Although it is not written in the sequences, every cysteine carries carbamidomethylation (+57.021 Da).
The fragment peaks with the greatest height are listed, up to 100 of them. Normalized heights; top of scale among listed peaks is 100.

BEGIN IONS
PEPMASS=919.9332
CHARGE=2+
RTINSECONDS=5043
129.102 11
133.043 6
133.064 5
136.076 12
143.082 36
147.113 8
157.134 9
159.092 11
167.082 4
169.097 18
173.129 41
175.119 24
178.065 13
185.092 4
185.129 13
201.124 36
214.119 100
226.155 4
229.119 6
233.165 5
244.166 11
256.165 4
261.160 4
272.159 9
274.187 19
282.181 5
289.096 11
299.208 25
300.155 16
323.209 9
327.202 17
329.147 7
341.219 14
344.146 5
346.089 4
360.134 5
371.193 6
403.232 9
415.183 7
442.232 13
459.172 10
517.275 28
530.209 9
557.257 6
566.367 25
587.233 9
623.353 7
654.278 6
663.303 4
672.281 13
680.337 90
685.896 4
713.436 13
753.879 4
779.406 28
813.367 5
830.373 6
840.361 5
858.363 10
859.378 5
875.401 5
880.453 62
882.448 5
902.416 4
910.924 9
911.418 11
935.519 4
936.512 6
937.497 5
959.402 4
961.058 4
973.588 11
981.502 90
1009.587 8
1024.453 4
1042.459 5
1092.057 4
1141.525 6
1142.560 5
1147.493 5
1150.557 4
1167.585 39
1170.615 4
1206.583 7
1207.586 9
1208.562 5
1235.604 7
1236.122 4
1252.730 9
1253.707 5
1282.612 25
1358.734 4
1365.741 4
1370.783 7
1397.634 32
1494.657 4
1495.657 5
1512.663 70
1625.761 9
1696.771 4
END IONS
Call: AAALDDDWTTVYNEVR - secure, 99%
Molecular formula: C80H119N21O29
Calculated mass: 1837.8483 Da
Precursor mass error: +2.0 ppm
Bond coverage: 14 of 15
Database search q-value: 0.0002
Protein match: deoxyribose-phosphate aldolase (WBGene00099646, A0A2A6B3S2)
Protein positions: 163-178
Identified fragments:
136.076 → imm(Y)
143.082 → b2+
157.134 → internal-AL-CO
159.092 → imm(W)
173.129 → internal-TV-CO
175.119 → y1+
185.129 → internal-AL
201.124 → internal-TV
214.119 → b3+
229.119 → internal-LD
256.165 → internal-AAL
274.187 → y2+
299.208 → a4+
300.155 → internal-ALD
327.202 → b4+
344.146 → internal-LDD
346.089 → internal-DDD
371.193 → internal-AALD
403.232 → y3+
415.183 → internal-ALDD
442.232 → b5+
459.172 → internal-LDDD
517.275 → y4+
557.257 → b6+
654.278 → b7-H2O+
672.281 → b7+
680.337 → y5+
779.406 → y6+
830.373 → a8+
840.361 → b8-H2O+
858.363 → b8+
875.401 → y15-H2O++
880.453 → y7+
910.924 → p-H2O++
911.418 → p-NH3++
981.502 → y8+
1141.525 → b11-H2O+
1150.557 → y9-NH3+
1167.585 → y9+
1282.612 → y10+
1397.634 → y11+
1494.657 → y12-H2O+
1495.657 → y12-H2O+ isotope
1512.663 → y12+
1696.771 → y14+

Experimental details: The study covers Caenorhabditis briggsae and Pristionchus pacificus. Recorded for this sample: material: whole animals (gravid adults); genotype: wild type; treatment: IgG control (rabbit IgG); time: adult; extract: immunoprecipitation. Digestion enzyme: trypsin. Mass spectrometer: Q Exactive Plus. Fragmentation method: HCD.